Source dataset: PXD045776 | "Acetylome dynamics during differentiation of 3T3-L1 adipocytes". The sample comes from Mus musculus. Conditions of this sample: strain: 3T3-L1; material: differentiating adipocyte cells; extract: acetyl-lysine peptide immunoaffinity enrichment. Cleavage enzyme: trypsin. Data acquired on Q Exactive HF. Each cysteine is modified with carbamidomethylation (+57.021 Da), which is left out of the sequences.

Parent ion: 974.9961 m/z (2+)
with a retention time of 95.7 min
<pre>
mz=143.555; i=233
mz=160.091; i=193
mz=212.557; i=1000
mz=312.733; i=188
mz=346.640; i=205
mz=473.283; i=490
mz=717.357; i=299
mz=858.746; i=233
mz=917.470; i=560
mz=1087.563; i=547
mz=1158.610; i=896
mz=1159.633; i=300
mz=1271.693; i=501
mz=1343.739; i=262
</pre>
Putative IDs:
1) STSETTALAK(+42.01)SLEDALNR (confidence 90%)
Modified residues: acetylation on K10; Elemental formula: C80H137N23O33; Intensity explained: 56%; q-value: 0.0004; Observed mass: 1947.978 Da; Stretches of unproven order: S1-A7, S11-L12, E13-D14, A15-R18
Fragment matches:
1158.610	y10
917.470	y8
1087.563	y9
1271.693	y11
473.283	y4
717.357	y6